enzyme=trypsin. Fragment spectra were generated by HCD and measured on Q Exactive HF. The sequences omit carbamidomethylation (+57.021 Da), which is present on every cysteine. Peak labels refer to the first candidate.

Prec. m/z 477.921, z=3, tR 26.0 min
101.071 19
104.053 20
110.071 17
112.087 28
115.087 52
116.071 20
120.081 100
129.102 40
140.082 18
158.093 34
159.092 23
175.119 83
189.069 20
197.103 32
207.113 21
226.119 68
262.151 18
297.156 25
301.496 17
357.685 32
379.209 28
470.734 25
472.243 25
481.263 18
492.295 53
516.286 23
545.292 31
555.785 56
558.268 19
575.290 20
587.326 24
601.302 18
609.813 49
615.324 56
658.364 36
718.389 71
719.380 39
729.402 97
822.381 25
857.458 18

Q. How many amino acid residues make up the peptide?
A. 12 residues in total.

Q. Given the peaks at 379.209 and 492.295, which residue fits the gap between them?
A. The residue matching the gap of 113.086 is leucine or isoleucine (L/I), residue mass 113.084.

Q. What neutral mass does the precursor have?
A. Computed: 1430.741 Da. Method: (m/z − 1.00728) × 3.

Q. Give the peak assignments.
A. 175.12: y_1, 379.21: y_3, 492.30: y_4, 718.39: y_6, 481.26: y_8^2, 545.29: y_9^2, 609.81: y_10^2, 558.27: b_5, 357.69: b_6^2, 470.73: b_8^2, 555.79: b_10^2, 158.09: y_1-17, 857.46: y_7-17, 601.30: y_10-17^2, 197.10: b_2-17, 472.24: precursor-17^3, 101.07: immonium Q, 112.09: immonium R-17, 120.08: immonium F

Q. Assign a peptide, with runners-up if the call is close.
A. GREQSRPELGFR
Confidence: almost certain, 99%
Next best: none close

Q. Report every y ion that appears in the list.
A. y1, y3, y4, y6, y8, y9 and y10.

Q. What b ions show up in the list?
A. b5, b6, b8 and b10.

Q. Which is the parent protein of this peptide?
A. Translation initiation factor IF-3 (infC, A0ABY6I2H1), residues 147 to 158.